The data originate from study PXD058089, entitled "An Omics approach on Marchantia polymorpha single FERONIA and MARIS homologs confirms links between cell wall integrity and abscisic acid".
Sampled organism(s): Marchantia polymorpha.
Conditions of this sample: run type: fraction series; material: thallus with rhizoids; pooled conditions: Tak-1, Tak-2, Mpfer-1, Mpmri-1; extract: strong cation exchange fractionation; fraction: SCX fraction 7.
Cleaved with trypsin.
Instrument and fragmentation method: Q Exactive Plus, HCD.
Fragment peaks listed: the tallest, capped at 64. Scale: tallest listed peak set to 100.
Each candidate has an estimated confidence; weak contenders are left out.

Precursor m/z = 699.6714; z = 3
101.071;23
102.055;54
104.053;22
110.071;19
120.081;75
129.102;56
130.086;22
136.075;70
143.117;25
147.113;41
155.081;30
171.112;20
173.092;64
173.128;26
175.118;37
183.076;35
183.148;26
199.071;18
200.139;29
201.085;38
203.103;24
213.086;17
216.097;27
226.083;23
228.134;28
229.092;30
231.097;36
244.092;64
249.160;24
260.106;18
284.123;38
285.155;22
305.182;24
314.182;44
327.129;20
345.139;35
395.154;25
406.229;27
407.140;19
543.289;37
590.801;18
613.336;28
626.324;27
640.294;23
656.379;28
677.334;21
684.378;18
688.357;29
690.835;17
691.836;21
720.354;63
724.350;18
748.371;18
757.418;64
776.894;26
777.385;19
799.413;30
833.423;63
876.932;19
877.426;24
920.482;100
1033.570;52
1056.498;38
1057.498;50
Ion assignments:
y1 +K 147.113
y3 +SA 305.182
y4 +T 406.229
y5 +H 543.289
y6 +L 656.379
y7 +T 757.418
y8 +Y 920.482
y9 +I 1033.570
y10++ +M[Oxidation] 590.801
y11++ +A 626.324
y12++ +M 691.836
y13++ +G 720.354
y14++ +L 776.894
b2 +EA 201.085
y1-H2O 129.102
y1-NH3 130.086
y2-H2O 200.139
y13-CH4SO++ 688.357
b2-H2O 183.076
b3-H2O 284.123
b6-H2O 640.294
a1 102.055
a2 173.092
int(LG-CO) 143.117
int(LG) 171.112
int(TE-CO) 203.103
int(TE-H2O) 213.086
int(EN-CO) 216.097
int(EN-H2O) 226.083
int(NL) 228.134
int(TE) 231.097
int(EN) 244.092
int(GMA) 260.106
int(NLG) 285.155
int(TEN-H2O) 327.129
int(TEN) 345.139
int(GMAM[Oxidation]) 407.140
imm. M 104.053
imm. H 110.071
imm. Y 136.075
Rank 1: EATENLGMAM[Oxidation]IYTLHTSAK, 0.95
PTMs: oxidation on M10 | Calculated monoisotopic mass: 2095.9918 Da | Backbone bonds with an ion: 14 of 18 | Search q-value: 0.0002